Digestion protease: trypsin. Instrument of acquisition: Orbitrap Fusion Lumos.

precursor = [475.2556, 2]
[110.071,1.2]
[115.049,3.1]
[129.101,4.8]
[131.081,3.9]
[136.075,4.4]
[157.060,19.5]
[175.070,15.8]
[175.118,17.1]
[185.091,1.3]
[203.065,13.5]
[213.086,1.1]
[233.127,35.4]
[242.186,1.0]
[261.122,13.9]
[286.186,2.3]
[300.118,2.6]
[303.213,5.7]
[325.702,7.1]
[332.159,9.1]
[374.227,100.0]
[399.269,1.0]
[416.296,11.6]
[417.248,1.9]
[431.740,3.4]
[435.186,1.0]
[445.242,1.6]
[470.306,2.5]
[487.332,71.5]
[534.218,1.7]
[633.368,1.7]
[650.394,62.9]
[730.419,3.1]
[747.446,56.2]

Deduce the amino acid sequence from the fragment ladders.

Converting the precursor at m/z 475.2556 (2+) to neutral mass gives 948.497 Da.

y ladder, read from the C-terminal end, beginning with water plus a proton (19.018):
y1 175.118: +156.100 = R
y2 303.213: +128.095 = K
y3 416.296: +113.083 = L/I
y4 487.332: +71.036 = A
y5 650.394: +163.062 = Y
y6 747.446: +97.052 = P
From the final y ion to the whole peptide (MH+): 202.06 = a gap that may be A + M, or D + S (this step gives no order)

b series, N-terminal end first, starting from the mass of a proton (1.007):
b2 203.065: +202.058 = a gap that may be A + M, or D + S (this step gives no order)
b3 300.118: +97.053 = P
b5 534.218: +234.100 = a gap that may be A + Y, or F + S, or H + P (this step gives no order)
MH+ - H2O - last b ion: 397.28 = a gap, left open

That gives {202.058}PYALKR; these steps do not settle the rest. Any L could be I.

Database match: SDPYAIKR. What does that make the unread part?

202.058 Da is SD, whose residues add up to 202.059.
Calculated mass 948.503 Da; observed 948.497 Da.

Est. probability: 0.99
Peak assignments: 374.227: y6 2+, 487.332: y4, 650.394: y5, 747.446: y6, 233.127: int(PY-CO), 175.118: y1, 175.070: a2, 261.122: int(PY), 203.065: b2, 416.296: y3, 332.159: int(PYA), 325.702: y5 2+, 303.213: y2, 136.075: Y immonium, 431.740: y7 2+, 730.419: y6-NH3, 300.118: b3, 470.306: y4-NH3, 286.186: y2-NH3, 534.218: b5, 633.368: y5-NH3, 445.242: int(PYAI), 185.091: int(DP-CO), 213.086: int(DP), 242.186: int(IK), 399.269: y3-NH3